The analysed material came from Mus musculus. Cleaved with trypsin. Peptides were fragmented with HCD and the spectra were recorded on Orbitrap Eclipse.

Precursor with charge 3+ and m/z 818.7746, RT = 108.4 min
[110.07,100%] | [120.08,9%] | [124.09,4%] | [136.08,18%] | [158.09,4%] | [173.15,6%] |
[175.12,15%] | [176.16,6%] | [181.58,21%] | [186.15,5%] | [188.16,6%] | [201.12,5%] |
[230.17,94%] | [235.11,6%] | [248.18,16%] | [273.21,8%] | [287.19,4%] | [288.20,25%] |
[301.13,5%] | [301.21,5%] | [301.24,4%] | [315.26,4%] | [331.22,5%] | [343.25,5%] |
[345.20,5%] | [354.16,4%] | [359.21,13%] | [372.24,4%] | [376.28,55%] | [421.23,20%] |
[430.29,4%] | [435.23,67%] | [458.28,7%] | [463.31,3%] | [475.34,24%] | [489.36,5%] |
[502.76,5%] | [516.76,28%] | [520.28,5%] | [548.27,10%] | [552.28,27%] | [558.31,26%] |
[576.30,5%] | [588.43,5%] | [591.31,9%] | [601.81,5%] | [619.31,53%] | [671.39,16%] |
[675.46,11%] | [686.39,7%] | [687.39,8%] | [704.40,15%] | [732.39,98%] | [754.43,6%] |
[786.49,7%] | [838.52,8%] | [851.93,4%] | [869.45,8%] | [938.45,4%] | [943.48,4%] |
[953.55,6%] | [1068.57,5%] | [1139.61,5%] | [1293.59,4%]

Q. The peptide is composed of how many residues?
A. Residues: 18.

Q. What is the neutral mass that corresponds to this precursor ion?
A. Mass (neutral) 2453.302 Da, computed as (m/z − 1.00728) × 3.

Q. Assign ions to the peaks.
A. 110.07 = imm. H; 136.08 = imm. Y; 201.12 = internal-SI; 230.17 = cleaved tag; 235.11 = internal-YA; 287.19 = b1; 301.13 = internal-HY; 376.28 = y1; 435.23 = b6^2+; 475.34 = y2; 516.76 = b7^2+; 520.28 = a3; 548.27 = b3; 552.28 = b8^2+; 588.43 = y3; 591.31 = a4; 601.81 = b9^2+; 619.31 = b4; 675.46 = y4; 704.40 = a5; 732.39 = b5; 838.52 = y5; 869.45 = b6; 953.55 = y6; 1068.57 = y7; 1139.61 = y8

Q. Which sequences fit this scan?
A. {"[+229.1629]-GC[+57.0215]TALHYAVLADDYSIVK[+229.1629]": 0.99}

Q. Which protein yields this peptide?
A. Mitochondrial disaggregase (Clpb, Q60649), residues 236 to 253.